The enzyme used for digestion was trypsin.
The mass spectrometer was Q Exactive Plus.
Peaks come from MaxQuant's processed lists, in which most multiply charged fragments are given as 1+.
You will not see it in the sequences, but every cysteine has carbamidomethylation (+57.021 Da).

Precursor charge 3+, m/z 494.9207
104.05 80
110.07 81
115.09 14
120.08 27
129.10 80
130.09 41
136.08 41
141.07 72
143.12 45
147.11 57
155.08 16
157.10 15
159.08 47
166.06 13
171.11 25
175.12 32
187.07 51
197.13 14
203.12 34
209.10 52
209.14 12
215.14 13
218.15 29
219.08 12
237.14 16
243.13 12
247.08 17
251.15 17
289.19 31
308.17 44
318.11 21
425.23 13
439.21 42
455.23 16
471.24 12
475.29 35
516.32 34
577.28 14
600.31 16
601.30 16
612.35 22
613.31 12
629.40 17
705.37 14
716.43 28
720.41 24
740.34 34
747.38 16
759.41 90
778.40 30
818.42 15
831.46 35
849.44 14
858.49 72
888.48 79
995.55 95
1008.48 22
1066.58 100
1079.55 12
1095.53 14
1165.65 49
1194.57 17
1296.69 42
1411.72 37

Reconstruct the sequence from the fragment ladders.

The precursor is at m/z 494.9207, its charge is 3+, and its neutral mass is 1481.740 Da.

The y-ion series, read from the C-terminus, with a start of 19.018 (water plus a proton):
y1 147.11: +128.09 = K
y2 218.15: +71.04 = A
y3 289.19: +71.04 = A
y5 475.29: +186.10 = possibly S + V
y6 612.35: +137.06 = H
y7 759.41: +147.06 = F
y8 858.49: +99.08 = V
y9 995.55: +137.06 = H
y10 1066.58: +71.03 = A
y11 1165.65: +99.07 = V
y12 1296.69: +131.04 = M
y13 1411.72: +115.03 = D
Remainder from the last y ion to MH+: 71.03 = A

b-ion series, N-terminus onward, starting at 1.007 (a proton):
b? 187.07: +186.06 = possibly W, or A + D, or E + G
b? 318.11: +131.04 = M
b? 1008.48: +690.37 = residues left unassigned
b? 1194.57: +186.09 = possibly W, or S + V
Gap from the last b ion to MH+ - H2O: 270.17 = residues left unassigned

Reading, N- to C-terminus: ADMVAHVFH{186.09}AAK (unresolved stretches are given as masses).

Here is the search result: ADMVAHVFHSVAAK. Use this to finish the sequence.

SV weighs 186.100, for the gap of 186.09.
Total: 1481.745 Da calculated, 1481.740 Da from the precursor.

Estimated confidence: very strong, 99%
Peak annotations: Imm-M (104.05); Imm-H (110.07); Imm-F (120.08); y1-H2O (129.10); y1-NH3 (130.09); VA-CO internal (143.12); y1 (147.11); a2 (159.08); VA internal (171.11); b2 (187.07); AH internal (209.10); HV-CO internal (209.14); y2 (218.15); DM-CO internal (219.08); HV internal (237.14); DM internal (247.08); y3 (289.19); VAH internal (308.17); b3 (318.11); VFHS internal (471.24); y5 (475.29); y6 (612.35); y7 (759.41); y8 (858.49); y9 (995.55); b9 (1008.48); y10 (1066.58); y11 (1165.65); b11 (1194.57); y12 (1296.69); y13 (1411.72)